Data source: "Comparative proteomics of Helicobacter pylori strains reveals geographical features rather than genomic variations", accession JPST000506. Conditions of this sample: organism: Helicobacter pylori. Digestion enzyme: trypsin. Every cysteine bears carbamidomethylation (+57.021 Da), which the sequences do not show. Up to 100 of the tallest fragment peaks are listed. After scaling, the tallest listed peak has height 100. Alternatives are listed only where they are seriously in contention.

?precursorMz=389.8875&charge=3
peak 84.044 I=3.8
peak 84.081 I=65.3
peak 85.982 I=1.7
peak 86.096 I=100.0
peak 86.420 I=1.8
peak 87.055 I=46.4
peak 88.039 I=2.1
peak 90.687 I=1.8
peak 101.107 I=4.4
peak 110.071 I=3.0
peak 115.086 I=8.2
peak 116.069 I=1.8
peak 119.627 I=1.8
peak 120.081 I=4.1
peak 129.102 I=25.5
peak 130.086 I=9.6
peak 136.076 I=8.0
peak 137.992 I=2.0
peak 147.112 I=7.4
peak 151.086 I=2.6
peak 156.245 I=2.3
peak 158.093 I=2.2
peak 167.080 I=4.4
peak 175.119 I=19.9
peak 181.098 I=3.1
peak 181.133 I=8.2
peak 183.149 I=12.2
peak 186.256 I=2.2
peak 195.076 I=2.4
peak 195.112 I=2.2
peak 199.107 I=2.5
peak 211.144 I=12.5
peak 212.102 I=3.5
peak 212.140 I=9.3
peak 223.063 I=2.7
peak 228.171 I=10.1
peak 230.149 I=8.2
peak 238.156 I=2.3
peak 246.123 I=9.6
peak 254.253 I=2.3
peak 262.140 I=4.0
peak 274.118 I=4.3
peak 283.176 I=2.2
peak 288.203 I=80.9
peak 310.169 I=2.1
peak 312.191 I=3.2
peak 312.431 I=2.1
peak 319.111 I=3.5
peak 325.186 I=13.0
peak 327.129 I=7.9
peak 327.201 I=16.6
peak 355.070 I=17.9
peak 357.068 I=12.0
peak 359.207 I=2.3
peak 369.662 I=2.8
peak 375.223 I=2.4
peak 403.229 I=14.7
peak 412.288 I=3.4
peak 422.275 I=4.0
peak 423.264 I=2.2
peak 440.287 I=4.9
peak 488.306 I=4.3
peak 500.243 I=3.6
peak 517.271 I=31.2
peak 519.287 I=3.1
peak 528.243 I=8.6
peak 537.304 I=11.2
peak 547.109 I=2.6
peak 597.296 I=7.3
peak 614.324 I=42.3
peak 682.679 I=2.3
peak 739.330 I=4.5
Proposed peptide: KTPLNPNDLR - tentative; alternatively KTPINPNDLR - tentative
Neutral mass: 1166.641 Da
Matched peaks under the best match: 84.081 -> K-NH3 immonium, 86.096 -> L/I immonium, 87.055 -> N immonium, 88.039 -> D immonium, 101.107 -> a1, 158.093 -> y1-NH3, 175.119 -> y1, 181.098 -> internal-TP-H2O, 183.149 -> internal-PL-CO, 199.107 -> internal-TP, 211.144 -> internal-PL, 212.102 -> internal-NP, 212.140 -> b2-H2O, 230.149 -> b2, 288.203 -> y2, 312.191 -> internal-TPL, 325.186 -> internal-PLN, 327.129 -> internal-PND, 327.201 -> b3, 403.229 -> y3, 412.288 -> a4, 422.275 -> b4-H2O, 440.287 -> b4, 500.243 -> y4-NH3, 517.271 -> y4, 537.304 -> b5-NH3, 597.296 -> y5-NH3, 614.324 -> y5